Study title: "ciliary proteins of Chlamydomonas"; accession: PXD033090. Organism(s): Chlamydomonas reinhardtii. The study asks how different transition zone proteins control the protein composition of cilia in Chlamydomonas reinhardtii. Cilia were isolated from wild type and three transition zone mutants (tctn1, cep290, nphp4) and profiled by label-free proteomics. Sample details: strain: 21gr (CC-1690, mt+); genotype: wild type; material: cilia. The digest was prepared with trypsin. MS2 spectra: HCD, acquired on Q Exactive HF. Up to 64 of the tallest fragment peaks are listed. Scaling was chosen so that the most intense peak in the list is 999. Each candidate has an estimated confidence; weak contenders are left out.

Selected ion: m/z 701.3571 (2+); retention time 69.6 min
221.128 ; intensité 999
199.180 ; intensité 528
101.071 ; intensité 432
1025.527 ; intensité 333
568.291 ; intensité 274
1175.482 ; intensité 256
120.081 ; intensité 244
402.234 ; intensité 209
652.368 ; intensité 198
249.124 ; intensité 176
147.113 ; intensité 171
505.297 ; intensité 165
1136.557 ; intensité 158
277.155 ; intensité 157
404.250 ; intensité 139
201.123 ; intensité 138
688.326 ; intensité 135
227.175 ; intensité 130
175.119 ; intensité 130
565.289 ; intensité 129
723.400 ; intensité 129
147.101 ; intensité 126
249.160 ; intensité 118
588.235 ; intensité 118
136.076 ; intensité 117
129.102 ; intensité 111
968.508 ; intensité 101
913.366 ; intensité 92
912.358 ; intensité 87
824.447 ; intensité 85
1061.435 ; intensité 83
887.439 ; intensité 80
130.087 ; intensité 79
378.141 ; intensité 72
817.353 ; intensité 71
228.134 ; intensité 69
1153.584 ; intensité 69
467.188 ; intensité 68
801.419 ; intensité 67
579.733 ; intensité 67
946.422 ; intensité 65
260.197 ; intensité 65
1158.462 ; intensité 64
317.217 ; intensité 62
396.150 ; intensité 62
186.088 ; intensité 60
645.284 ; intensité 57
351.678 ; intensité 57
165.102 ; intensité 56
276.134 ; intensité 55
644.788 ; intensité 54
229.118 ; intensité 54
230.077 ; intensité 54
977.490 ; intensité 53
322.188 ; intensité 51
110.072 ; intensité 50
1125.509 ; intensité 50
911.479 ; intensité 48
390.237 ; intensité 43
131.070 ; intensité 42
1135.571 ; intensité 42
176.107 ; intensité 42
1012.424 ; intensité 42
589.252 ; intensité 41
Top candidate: TFQGGSTAFTSGLK
Conf.: 99%
Also possible: none close
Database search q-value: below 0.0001 | Source protein: Fibrocystin-L (CHLRE_07g340450v5, A0A2K3DKH4) | Protein's organism: Chlamydomonas reinhardtii | Neutral mass: 1400.700 Da
Fragment matches: immonium Q = 101.071; immonium F = 120.081; y1-H2O = 129.102; y1-NH3 = 130.087; y1 = 147.113; int. QG = 186.088; a2 = 221.128; b2 = 249.124; y2 = 260.197; int. FQ = 276.134; y3 = 317.217; y4 = 404.250; y5 = 505.297; y12-H2O++ = 568.291; y6 = 652.368; y7 = 723.400; y8 = 824.447; y9 = 911.479; y10 = 968.508; y11 = 1025.527; y12-H2O = 1135.571; y12-NH3 = 1136.557; y12 = 1153.584